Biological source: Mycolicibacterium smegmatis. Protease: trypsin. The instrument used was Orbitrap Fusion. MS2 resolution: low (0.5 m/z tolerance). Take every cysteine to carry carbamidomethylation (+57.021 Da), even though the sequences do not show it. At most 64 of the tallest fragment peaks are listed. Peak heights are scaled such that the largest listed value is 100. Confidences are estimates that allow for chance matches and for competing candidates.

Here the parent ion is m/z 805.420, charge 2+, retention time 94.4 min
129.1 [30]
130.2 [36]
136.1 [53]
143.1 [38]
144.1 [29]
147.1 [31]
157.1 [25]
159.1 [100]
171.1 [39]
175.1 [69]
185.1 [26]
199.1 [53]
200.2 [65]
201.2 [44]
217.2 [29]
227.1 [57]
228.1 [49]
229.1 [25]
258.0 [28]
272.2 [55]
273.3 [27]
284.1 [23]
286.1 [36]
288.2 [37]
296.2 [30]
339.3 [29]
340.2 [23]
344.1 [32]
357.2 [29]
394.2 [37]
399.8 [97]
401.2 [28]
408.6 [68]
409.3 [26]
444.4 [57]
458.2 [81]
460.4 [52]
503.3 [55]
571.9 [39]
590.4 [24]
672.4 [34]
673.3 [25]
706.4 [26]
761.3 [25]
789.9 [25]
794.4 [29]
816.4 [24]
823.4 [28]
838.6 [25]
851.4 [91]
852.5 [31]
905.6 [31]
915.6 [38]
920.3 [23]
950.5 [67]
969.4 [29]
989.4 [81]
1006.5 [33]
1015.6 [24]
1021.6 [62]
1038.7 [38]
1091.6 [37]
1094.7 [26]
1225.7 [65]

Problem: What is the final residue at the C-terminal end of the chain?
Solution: Arginine (R).

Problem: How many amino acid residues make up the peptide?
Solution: Residue count: 16.

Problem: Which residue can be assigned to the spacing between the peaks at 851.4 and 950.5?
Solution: Peak-to-peak difference 99.1; matches valine (V), residue mass 99.1.

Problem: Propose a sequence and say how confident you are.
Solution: VDGIGFAVGGFTNLSR
Confidence: confident, 99%
Lower-ranked matches: -

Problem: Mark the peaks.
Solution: 175.1 y1, 590.4 y5, 794.4 y7, 851.4 y8, 950.5 y9, 1021.6 y10, 1225.7 y12, 272.2 b3, 816.4 b9, 157.1 y1-H2O, 357.2 a4 or y3-H2O, 852.5 y8 iso1